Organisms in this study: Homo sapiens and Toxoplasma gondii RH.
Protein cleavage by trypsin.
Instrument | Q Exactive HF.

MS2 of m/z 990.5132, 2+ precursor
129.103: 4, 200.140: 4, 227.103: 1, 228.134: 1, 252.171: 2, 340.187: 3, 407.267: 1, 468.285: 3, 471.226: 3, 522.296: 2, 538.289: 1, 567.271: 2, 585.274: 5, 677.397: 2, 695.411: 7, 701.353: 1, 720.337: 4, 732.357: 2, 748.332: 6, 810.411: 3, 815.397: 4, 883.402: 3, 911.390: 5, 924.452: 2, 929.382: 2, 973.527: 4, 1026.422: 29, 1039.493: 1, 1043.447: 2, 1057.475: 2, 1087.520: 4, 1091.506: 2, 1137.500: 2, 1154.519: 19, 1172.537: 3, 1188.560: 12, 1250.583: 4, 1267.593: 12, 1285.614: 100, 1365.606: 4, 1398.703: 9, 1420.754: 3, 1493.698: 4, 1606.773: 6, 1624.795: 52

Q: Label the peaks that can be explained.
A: 1285.614 -> y10, 1624.795 -> y13, 1267.593 -> y10-H2O, 1188.560 -> y9, 1398.703 -> y11, 695.411 -> b6, 1606.773 -> y13-H2O, 748.332 -> internal-PPFENY, 200.140 -> a2, 815.397 -> y6, 471.226 -> internal-PPFE, 468.285 -> internal-LKPE, 340.187 -> internal-PEI, 677.397 -> b6-H2O, 1091.506 -> y8, 227.103 -> internal-PE, 538.289 -> y4, 228.134 -> b2, 701.353 -> y5

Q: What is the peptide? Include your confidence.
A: NLKPEIPPFENYYDKL, very strong